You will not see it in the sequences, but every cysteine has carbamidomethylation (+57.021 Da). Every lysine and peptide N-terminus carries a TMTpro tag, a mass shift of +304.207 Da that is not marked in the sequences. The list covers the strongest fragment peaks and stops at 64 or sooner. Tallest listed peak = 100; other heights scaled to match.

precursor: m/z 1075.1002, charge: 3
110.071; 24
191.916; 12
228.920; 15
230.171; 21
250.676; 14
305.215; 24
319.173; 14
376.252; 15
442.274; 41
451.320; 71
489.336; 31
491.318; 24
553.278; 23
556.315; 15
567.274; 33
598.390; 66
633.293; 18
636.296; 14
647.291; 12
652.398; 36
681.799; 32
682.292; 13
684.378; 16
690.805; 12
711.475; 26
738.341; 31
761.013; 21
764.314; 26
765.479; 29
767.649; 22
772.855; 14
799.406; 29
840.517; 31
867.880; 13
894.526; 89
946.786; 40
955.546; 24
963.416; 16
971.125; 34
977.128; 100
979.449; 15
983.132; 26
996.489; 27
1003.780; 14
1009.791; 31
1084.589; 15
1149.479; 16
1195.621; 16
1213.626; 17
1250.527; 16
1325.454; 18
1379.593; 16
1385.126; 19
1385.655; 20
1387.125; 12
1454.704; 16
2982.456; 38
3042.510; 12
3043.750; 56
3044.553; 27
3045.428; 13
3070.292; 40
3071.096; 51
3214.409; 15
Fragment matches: 110.07 imm H, 305.22 whole tag, 442.27 b1, 451.32 y1, 556.32 b2, 567.27 b7-H3PO4²⁺, 598.39 y2, 647.29 b8-H3PO4²⁺, 684.38 b3, 711.48 y3, 799.41 b4, 840.52 y4, 955.55 y5, 996.49 b6-H3PO4, 1084.59 y6, 1195.62 y7-H2O, 1213.63 y7, 1454.70 y10-H3PO4
Peptide: HNQDS[Phospho]QHCS[Phospho]LS[Phospho]GDEEDELFK
Match probability: 95%
Also possible: nothing close
Chemical formula: C112[13C]14H196N31[15N]4O55P3S
Calculated mass: 3222.2901 Da
Precursor mass error: -3.5 ppm
Bond coverage: 11 of 19
Protein's organism: Mus musculus
Observed mass: 3222.279 Da
Stretches of unproven order: S5-D13

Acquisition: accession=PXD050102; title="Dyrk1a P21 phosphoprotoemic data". The biological source of the sample is Mus musculus. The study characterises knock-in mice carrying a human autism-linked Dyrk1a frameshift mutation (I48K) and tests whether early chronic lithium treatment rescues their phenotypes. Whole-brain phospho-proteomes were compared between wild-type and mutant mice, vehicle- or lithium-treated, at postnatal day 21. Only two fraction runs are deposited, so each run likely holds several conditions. Whole brains snap-frozen, trypsin-digested, fractionated by solid-phase extraction; phosphopeptides enriched by site-specific antibody immunoaffinity (protein A beads); LC-MS/MS on Orbitrap Fusion. Conditions of this sample: material: whole brain; time: postnatal day 21; extract: phosphopeptide immunoaffinity enrichment. Peptides were generated by digestion with trypsin. Instrument: Orbitrap Fusion, HCD.